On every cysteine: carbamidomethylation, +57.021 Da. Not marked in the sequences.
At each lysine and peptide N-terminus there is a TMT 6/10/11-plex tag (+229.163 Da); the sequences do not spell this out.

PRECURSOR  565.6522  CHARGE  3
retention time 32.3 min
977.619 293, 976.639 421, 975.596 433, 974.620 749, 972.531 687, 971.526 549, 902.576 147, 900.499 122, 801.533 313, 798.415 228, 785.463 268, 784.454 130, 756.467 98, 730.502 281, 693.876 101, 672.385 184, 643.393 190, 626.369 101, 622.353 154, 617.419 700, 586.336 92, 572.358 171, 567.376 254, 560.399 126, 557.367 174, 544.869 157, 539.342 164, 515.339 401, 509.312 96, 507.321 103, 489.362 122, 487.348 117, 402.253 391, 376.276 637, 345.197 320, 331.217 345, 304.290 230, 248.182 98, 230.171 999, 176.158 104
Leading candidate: TPTGPDLGTSYK, 0.99
Modifications: only the fixed ones; Chemical formula: C70[13C]8H125N15[15N]2O24; Theoretical neutral mass: 1693.9292 Da; Mass error: +3.3 ppm; Share of listed intensity explained: 23%; Residues whose order the peaks leave open: P2-G4, P5-D6, L7-T9
Ion assignments:
intact tag: 230.17
y1: 376.28
b1: 331.22
b6: 798.42
y2: 539.34
y3: 626.37
b4: 586.34
Probable second peptide in the scan: TAIGALK, charge 2, m/z 566.38; its peaks: b2 402.25, y2 489.36, b3 515.34, y3 560.40, b4 572.36, y4 617.42, b5 643.39, y5 730.50, y6 801.53

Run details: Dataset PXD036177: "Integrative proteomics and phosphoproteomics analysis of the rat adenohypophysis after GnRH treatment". Sample organism: Rattus norvegicus. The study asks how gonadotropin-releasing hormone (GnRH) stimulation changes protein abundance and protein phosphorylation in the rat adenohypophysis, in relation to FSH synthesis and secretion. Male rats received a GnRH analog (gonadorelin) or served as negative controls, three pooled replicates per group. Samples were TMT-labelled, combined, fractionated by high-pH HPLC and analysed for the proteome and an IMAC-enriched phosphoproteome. Recorded for this sample: material: adenohypophysis; multiplexed conditions: negative control and GnRH (gonadorelin) treated. The digesting enzyme was trypsin. Data were collected with HCD fragmentation on Q Exactive HF.